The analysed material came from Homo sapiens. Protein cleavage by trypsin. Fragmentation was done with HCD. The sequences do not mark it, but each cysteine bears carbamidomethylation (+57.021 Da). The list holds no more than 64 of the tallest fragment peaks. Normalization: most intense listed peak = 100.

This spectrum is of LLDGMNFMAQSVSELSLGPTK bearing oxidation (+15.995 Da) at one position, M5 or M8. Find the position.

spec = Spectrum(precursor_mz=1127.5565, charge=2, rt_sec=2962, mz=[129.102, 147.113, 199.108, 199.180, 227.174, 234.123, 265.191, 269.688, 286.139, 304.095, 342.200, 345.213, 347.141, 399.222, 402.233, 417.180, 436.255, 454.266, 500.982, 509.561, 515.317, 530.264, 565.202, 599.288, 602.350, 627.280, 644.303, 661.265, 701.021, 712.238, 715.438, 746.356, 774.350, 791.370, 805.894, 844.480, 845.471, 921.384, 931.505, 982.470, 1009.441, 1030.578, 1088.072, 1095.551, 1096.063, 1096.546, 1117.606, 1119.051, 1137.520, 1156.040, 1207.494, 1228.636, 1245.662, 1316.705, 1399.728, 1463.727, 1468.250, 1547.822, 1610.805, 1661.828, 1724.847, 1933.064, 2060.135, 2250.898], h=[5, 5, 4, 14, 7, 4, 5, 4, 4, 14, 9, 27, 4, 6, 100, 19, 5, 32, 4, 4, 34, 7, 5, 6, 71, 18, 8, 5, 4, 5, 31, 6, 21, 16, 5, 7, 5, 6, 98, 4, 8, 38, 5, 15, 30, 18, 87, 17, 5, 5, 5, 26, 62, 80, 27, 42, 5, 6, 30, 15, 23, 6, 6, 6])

The fragment evidence, y14 at 1463.727, y15 at 1610.805 and y16 at 1724.847, agrees with M8 but not with M5. The site is M8, and the peptide is written LLDGMNFM(ox)AQSVSELSLGPTK.

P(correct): 0.99
Fragment annotation: {"y1-H2O": 129.102, "y1": 147.113, "PT internal": 199.108, "a2": 199.180, "b2": 227.174, "LDG internal": 286.139, "DGM internal": 304.095, "b3": 342.200, "y3": 345.213, "b4": 399.222, "y4": 402.233, "LDGM internal": 417.180, "y5": 515.317, "b5": 530.264, "y6": 602.350, "b6-NH3": 627.280, "b6": 644.303, "y7": 715.438, "b7-NH3": 774.350, "b7": 791.370, "y15++": 805.894, "y8": 844.480, "b8-NH3": 921.384, "y9": 931.505, "b9": 1009.441, "y10": 1030.578, "prec-CH4SO++": 1095.551, "y11": 1117.606, "prec-NH3++": 1119.051, "b10": 1137.520, "b11-NH3": 1207.494, "y12-NH3": 1228.636, "y12": 1245.662, "y13": 1316.705, "y14": 1463.727, "y15": 1610.805, "y16": 1724.847}